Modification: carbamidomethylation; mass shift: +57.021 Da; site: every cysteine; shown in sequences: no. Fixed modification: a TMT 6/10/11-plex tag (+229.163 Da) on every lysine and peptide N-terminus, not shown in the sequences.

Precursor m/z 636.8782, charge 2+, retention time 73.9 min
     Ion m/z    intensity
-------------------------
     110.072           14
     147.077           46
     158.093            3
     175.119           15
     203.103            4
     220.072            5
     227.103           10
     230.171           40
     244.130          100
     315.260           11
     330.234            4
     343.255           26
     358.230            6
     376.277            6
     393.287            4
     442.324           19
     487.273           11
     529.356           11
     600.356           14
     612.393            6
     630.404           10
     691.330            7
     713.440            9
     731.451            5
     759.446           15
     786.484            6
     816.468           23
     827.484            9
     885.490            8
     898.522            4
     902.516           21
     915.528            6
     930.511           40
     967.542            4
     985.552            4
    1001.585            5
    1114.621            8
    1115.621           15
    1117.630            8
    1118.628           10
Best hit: QELINASIR (confident)
Chemical formula: C52[13C]4H98N15[15N]O17; Precursor mass error: +1.4 ppm; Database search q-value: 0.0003; Observed mass: 1271.742 Da; Residues whose order the peaks leave open: none
Marked peaks: 175.119 -> y1, 786.484 -> y7, 915.528 -> y8, 358.230 -> b1, 487.273 -> b2, 600.356 -> b3, 713.440 -> b4, 827.484 -> b5, 898.522 -> b6, 985.552 -> b7, 158.093 -> y1-NH3, 967.542 -> b7-H2O, 330.234 -> a1, 230.171 -> intact tag

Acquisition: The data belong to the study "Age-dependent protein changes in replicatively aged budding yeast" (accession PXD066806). The sample originates from Saccharomyces cerevisiae. The protease here was trypsin. The peptides were measured on Q Exactive.